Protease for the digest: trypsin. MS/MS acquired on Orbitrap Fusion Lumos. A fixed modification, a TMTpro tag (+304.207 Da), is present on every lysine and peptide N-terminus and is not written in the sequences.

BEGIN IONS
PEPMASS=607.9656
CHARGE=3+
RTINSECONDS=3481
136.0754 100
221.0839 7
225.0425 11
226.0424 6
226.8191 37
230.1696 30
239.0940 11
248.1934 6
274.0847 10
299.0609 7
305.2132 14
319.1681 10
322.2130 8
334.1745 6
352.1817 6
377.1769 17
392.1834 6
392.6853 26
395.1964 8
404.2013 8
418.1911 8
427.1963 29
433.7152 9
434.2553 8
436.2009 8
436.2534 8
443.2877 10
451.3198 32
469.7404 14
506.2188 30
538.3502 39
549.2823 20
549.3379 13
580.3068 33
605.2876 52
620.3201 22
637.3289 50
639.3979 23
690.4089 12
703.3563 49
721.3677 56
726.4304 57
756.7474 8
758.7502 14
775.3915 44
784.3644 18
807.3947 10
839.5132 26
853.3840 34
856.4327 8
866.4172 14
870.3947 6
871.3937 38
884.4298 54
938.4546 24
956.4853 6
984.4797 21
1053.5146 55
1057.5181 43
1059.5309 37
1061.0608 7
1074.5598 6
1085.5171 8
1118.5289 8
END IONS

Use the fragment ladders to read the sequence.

Precursor m/z = 607.9656, charge = 3+, neutral mass = 1820.875 Da.

In the y series, reading runs from the C-terminus and begins at water plus a proton (19.018):
y ion 377.1769: +358.1591 = an unresolved gap
y ion 506.2188: +129.0419 = E
y ion 605.2876: +99.0688 = V
y ion 775.3915: +170.1039 = a gap consistent with A + V, or G + L/I
y ion 938.4546: +163.0631 = Y
Gap from the last y ion to MH+: 883.43 = an unresolved gap

Reading the b ions from the N-terminus, with a proton (1.007) as the start:
b1 434.2553: +433.2480 = E with the terminal +304.21
b2 549.2823: +115.0270 = D
b3 620.3201: +71.0378 = A
b4 721.3677: +101.0476 = T
b5 884.4298: +163.0621 = Y
b7 1118.5289: +234.0991 = a gap consistent with A + Y, or F + S, or H + P

Across the two ladders, b 1118.5289 to the complement of y 775.3915: 71.03 = A
Across the two ladders, b 1118.5289 to the complement of y 605.2876: 99.07 = V

Combined: EDATYYAVVE[gap 358.1591]. These steps give only the mass of each gap.

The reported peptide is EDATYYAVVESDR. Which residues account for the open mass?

The gap of 358.1591 is SDR, calculated 358.160.
Its calculated mass is 1820.875 Da, and the precursor gives 1820.875.

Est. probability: 99%
Assignments: 136.08 is immonium Y | 305.21 is intact tag | 334.17 is internal YAV | 377.18 is y3 | 434.26 is b1 | 506.22 is y4 | 549.28 is b2 | 605.29 is y5 | 620.32 is b3 | 703.36 is b4-H2O | 721.37 is b4 | 775.39 is y7 | 856.43 is a5 | 866.42 is b5-H2O | 884.43 is b5 | 938.45 is y8 | 1118.53 is b7
Probable second peptide in the scan: SGMGM(+15.99)SIISTSK, 3+, precursor 608.33. Ions: 451.32 is y1 | 538.35 is y2 | 580.31 is b3 | 637.33 is b4 | 639.40 is y3 | 726.43 is y4 | 784.36 is b5 | 839.51 is y5 | 871.39 is b6 | 984.48 is b7